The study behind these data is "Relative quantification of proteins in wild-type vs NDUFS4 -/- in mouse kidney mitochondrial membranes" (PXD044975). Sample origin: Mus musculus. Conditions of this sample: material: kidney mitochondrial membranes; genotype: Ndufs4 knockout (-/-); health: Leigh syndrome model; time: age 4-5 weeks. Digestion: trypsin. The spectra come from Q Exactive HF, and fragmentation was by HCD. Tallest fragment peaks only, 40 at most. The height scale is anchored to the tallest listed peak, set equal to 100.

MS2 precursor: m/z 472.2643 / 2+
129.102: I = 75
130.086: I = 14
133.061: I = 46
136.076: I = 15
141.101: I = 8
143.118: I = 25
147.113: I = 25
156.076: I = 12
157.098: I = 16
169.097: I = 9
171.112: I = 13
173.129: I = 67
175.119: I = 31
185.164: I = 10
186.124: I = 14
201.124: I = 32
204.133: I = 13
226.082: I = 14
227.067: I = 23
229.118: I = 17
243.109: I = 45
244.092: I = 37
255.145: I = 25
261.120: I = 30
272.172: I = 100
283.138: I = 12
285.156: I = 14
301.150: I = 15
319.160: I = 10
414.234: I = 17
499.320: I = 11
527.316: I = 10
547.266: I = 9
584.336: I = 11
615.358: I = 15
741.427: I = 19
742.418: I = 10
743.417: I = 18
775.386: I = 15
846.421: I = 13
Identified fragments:
133.061  y(1)+ +N
261.120  y(2)+ +Q
186.124  b(2)+ +GK
301.150  b(3)+ +D
414.234  b(4)+ +L
527.316  b(5)+ +I
584.336  b(6)+ +G
243.109  y(2)-H2O+
244.092  y(2)-NH3+
169.097  b(2)-NH3+
283.138  b(3)-H2O+
499.320  a(5)+
285.156  internal-GVQ
Top candidate: GKDLIGVQN
Confidence: very strong
Close rivals: none
PTMs: none | Formula: C40H70N12O14 | Monoisotopic mass: 942.5134 Da | Explained intensity: 30% | From protein: Spectrin alpha chain, non-erythrocytic 1 (Sptan1, P16546) | Protein positions: 813-821 | Taxon: Mus musculus | Specificity: one end was not made by the enzyme